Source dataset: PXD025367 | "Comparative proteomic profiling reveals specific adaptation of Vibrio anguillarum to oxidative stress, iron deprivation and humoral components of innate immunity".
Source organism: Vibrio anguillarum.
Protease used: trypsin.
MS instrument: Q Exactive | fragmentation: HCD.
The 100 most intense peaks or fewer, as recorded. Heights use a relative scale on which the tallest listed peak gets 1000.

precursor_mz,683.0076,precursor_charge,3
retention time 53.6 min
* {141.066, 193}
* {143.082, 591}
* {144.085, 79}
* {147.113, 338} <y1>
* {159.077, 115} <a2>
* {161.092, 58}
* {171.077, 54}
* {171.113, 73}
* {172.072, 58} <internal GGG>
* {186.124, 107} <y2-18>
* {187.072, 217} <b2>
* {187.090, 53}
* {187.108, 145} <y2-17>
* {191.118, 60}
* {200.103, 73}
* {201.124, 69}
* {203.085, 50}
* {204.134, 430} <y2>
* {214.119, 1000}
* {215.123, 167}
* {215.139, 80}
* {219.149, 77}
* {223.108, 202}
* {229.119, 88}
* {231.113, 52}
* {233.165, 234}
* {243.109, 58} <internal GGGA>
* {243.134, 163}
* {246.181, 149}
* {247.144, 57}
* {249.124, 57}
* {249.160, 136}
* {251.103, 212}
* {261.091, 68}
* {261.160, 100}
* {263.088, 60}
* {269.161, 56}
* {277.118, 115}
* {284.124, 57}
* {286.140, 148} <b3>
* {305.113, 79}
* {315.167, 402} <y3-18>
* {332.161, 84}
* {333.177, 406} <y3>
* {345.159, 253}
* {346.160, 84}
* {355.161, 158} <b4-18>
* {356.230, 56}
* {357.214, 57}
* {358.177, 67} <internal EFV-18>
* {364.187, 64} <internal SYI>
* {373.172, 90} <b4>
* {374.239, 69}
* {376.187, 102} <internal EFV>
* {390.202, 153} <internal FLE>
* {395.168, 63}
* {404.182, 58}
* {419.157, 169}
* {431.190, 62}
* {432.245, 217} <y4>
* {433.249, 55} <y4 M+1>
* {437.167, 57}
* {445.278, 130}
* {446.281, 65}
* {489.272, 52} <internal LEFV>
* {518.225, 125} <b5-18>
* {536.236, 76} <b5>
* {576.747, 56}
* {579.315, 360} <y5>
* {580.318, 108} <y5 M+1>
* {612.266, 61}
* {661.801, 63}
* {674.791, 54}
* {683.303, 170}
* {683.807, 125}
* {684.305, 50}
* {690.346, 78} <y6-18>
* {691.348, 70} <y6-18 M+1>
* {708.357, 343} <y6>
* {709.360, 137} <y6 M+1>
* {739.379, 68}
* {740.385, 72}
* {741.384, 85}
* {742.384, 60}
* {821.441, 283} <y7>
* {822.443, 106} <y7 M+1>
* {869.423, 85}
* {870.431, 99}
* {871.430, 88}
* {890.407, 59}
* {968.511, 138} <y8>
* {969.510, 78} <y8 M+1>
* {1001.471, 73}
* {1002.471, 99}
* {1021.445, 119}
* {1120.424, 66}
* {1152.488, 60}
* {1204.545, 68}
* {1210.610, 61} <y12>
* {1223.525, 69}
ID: ADVSYISTGGGAFLEFVEGK
Confidence in the match: 99%
Lower-ranked matches: none
PTMs: none
Molecular formula: C93H139N21O31
Calculated mass: 2045.9946 Da
Mass error: +3.1 ppm
Explained intensity: 42%
Bond coverage: 13 of 19
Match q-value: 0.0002
Measured neutral mass: 2046.001 Da
Order not fixed by the main ion series: A1-D2, I6-T8, G9-A12